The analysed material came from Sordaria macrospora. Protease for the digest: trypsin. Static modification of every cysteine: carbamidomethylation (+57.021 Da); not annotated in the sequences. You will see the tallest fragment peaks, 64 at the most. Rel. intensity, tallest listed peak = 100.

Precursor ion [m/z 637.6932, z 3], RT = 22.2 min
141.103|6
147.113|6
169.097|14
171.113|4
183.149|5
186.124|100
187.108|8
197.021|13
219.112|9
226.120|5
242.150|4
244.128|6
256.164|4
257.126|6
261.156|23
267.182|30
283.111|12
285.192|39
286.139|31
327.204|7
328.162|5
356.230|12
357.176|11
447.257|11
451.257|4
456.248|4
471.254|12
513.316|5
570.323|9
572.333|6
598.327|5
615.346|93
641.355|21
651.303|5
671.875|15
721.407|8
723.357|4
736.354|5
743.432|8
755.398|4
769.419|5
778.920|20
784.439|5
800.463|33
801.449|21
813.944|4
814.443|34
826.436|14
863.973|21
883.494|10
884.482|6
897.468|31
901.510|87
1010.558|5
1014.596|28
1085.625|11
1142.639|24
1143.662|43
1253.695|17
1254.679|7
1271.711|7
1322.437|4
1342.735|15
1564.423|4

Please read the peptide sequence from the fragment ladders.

Precursor neutral mass is 1910.058 Da (m/z 637.6932, charge state 3+).

y series | from C-terminus | start H2O + H+ (19.018):
y1 147.113: +128.095 = K
y2 261.156: +114.043 = N
y4 447.257: +186.101 = a gap (could be S + V, in either order)
y6 615.346: +168.089 = a gap (could be A + P, in either order)
y7 743.432: +128.086 = K
y8 800.463: +57.031 = G
y9 901.510: +101.047 = T
y10 1014.596: +113.086 = L/I
y11 1085.625: +71.029 = A
y12 1142.639: +57.014 = G
Gap from the last y ion to MH+: 768.43 = a gap that this step does not resolve

b series | from N-terminus | start H+ (1.007):
b2 186.124: +185.117 = a gap (could be G + K, in either order)
b3 285.192: +99.068 = V
b4 356.230: +71.038 = A
b5 471.254: +115.024 = D
b6 570.323: +99.069 = V
b7 641.355: +71.032 = A
b8 769.419: +128.064 = Q
b9 826.436: +57.017 = G
b10 897.468: +71.032 = A
b11 1010.558: +113.090 = L/I

Putting the steps together: {185.117}VADVAQGALTGK{168.089}{186.101}NK. This is not a full sequence. Leu and Ile weigh the same, so both are written L.

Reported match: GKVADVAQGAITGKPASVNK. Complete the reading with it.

185.117 = GK (calculated 185.116)
168.089 = PA (calculated 168.090)
186.101 = SV (calculated 186.100)
Calculated mass 1910.059 Da; observed 1910.058 Da.

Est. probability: 0.99
Fragment matches: 147.11: y1, 169.10: b2-NH3, 171.11: int VA, 186.12: b2, 187.11: int SV, 242.15: int GAI, 244.13: y2-NH3, 257.13: int AQG, 261.16: y2, 267.18: b3-H2O, 285.19: b3, 286.14: int VAD, 328.16: int AQGA, 356.23: b4, 357.18: int ADVA, 447.26: y4, 451.26: y9(2+), 471.25: b5, 570.32: b6, 598.33: y6-NH3, 615.35: y6, 641.36: b7, 743.43: y7, 769.42: b8, 800.46: y8, 813.94: y17(2+), 826.44: b9, 883.49: y9-H2O, 884.48: y9-NH3, 897.47: b10, 901.51: y9, 1010.56: b11, 1014.60: y10, 1085.63: y11, 1142.64: y12, 1253.70: y13-NH3